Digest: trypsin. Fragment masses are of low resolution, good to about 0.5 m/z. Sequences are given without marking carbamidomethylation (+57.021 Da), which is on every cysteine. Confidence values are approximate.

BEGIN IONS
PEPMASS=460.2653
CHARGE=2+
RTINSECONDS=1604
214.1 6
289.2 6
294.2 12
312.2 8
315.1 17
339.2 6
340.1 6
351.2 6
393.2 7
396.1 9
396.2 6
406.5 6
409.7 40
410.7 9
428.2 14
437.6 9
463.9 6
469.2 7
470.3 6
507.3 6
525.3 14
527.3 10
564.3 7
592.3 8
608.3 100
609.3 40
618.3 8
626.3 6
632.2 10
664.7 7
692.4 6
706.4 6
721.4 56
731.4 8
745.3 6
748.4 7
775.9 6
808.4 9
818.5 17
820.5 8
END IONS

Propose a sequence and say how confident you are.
{"TPITNVFK": "99%"}

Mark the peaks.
{"y2 or b3-H2O": 294.2, "b3": 312.2, "y3": 393.2, "y7 2+": 409.7, "y4": 507.3, "b5": 527.3, "y5": 608.3, "y5 isotope": 609.3, "b6": 626.3, "y6": 721.4, "y7": 818.5}